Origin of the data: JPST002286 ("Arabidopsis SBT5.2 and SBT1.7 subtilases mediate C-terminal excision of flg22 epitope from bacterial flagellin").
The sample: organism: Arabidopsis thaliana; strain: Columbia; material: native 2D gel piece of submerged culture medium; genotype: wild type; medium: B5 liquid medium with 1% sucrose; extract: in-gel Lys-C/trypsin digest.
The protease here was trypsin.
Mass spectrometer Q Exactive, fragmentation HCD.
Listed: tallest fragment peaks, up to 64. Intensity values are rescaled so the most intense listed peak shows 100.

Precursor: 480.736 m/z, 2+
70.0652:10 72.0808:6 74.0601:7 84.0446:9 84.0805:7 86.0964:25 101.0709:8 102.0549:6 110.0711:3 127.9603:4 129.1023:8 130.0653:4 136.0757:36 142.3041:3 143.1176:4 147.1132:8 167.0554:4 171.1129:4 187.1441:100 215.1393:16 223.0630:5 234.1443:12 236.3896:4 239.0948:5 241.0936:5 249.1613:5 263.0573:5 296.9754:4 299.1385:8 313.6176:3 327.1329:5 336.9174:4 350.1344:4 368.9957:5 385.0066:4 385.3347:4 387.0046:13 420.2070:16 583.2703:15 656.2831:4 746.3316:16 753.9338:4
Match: TLYYGESK (very strong, 99%)
Modified residues: none
Calculated monoisotopic mass: 959.4600 Da
Bond coverage: 5 of 7
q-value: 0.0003
Precursor neutral mass: 959.457 Da
Order not fixed by the main ion series: T1-L2, G5-E6
Identified fragments: 74.0601 (a1), 84.0446 (E-H2O immonium), 84.0805 (K-NH3 immonium), 86.0964 (L/I immonium), 102.0549 (E immonium), 129.1023 (y1-H2O), 136.0757 (Y immonium), 147.1132 (y1), 187.1441 (a2), 215.1393 (b2), 234.1443 (y2), 299.1385 (internal-YY-CO), 327.1329 (internal-YY), 350.1344 (internal-YGE), 420.2070 (y4), 583.2703 (y5), 746.3316 (y6)